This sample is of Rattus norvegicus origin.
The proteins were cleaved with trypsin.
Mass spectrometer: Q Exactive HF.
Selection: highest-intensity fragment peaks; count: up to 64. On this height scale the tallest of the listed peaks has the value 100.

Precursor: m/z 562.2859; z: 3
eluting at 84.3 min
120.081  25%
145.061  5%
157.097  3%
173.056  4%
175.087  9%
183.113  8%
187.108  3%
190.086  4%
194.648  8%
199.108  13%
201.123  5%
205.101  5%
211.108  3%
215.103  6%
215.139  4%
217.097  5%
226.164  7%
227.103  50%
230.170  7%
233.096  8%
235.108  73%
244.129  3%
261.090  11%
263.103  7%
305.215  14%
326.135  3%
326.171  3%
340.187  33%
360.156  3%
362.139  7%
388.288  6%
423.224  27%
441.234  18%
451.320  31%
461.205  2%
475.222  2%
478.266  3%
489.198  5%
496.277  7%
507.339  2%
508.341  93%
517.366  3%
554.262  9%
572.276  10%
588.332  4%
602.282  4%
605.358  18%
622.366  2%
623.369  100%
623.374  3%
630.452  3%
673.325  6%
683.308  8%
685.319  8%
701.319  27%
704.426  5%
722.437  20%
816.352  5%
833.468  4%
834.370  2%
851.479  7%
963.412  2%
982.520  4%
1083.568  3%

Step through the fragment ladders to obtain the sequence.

The precursor sits at m/z 562.2859 with charge 3+, so the neutral mass is 1683.836 Da.

y ladder as read from the C-terminus, with water plus a proton (19.018) as the base:
y1 451.320: +432.302 = K(+304.21)
y2 508.341: +57.021 = G
y3 623.369: +115.028 = D
y4 722.437: +99.068 = V
y5 851.479: +129.042 = E
y6 982.520: +131.041 = M
y7 1083.568: +101.048 = T
End of the y ladder to MH+: 601.28 = residues left unassigned

Reading from the N-terminal end, the b series starts at a proton (1.007):
b2 263.103: +262.096 = maybe D + F, or M + M; order not shown
b3 360.156: +97.053 = P
b4 489.198: +129.042 = E
b5 602.282: +113.084 = L/I
b7 834.370: +232.088 = maybe M + T; order not shown
b8 963.412: +129.042 = E

What the steps support is (262.096 Da)PELTMEVDGK(tmtpro); they leave the rest open. Mass does not tell L from I, so L stands for either.

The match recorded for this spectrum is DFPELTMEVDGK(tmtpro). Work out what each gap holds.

262.096 = DF (calculated 262.095)
Whole peptide: calculated 1683.835 Da, measured 1683.836.

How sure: confident
Annotation: y1 = 451.320; y1(2+) = 226.164; y2 = 508.341; y3 = 623.369; y4 = 722.437; y5 = 851.479; y6 = 982.520; y7 = 1083.568; b2 = 263.103; b3 = 360.156; b4 = 489.198; b5 = 602.282; b7 = 834.370; b8 = 963.412; y3-H2O = 605.358; y4-H2O = 704.426; y5-H2O = 833.468; b6-H2O = 685.319; b7-H2O = 816.352; a2 = 235.108; a4 = 461.205; int(DG-CO) = 145.061; int(DG) = 173.056; int(VD-CO) = 187.108; int(PE-CO) = 199.108; int(TM-CO) = 205.101; int(VD) = 215.103; int(LT) = 215.139; int(PE) = 227.103; int(TM) = 233.096; int(ME) = 261.090; int(PEL) = 340.187; int(TME) = 362.139; int(PELT) = 441.234; int(ELTM) = 475.222; int(PELTM) = 572.276; int(PELTME) = 701.319; immonium F = 120.081; intact tag = 305.215